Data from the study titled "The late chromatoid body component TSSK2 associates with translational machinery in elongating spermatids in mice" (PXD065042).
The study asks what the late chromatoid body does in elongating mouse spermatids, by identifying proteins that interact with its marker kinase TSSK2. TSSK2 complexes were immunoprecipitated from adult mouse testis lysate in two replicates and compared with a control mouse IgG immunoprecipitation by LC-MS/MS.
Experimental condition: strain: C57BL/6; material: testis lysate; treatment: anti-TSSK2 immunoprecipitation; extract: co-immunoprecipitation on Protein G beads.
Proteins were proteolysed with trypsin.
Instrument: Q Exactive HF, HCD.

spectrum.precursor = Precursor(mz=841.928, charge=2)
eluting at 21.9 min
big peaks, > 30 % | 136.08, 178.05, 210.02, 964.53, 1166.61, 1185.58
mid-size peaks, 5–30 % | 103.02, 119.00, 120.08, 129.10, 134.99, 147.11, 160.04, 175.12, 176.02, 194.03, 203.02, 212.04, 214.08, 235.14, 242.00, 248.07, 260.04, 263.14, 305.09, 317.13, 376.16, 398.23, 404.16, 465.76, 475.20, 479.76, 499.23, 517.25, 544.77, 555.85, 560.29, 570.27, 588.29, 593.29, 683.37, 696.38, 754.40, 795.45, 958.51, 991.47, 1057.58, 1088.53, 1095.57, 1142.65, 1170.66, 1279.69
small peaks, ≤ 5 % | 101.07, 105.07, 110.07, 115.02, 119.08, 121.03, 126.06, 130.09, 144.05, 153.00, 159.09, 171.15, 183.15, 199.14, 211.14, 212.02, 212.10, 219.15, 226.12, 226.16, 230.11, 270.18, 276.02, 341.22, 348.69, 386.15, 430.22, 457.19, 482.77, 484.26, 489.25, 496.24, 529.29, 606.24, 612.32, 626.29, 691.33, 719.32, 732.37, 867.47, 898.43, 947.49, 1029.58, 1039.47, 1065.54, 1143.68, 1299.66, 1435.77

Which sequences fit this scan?
SC(cam)GVIAMPLAAQATHR (prob. 99%)

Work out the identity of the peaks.
immonium Q at 101.07, immonium H at 110.07, y1 at 175.12, b2 at 248.07, internal GVI at 270.18, b3 at 305.09, internal C(cam)GV at 317.13, internal GVIA at 341.22, a4 at 376.16, b4-H2O at 386.15, b4 at 404.16, y9++ at 482.77, y4 at 484.26, a5 at 489.25, b5-H2O at 499.23, b5 at 517.25, a6 at 560.29, b6-H2O at 570.27, b6 at 588.29, y5 at 612.32, y6 at 683.37, a7 at 691.33, b7 at 719.32, y7 at 754.40, y8 at 867.47, y9-NH3 at 947.49, y9 at 964.53, y10 at 1095.57, y11 at 1166.61, y12 at 1279.69, y14 at 1435.77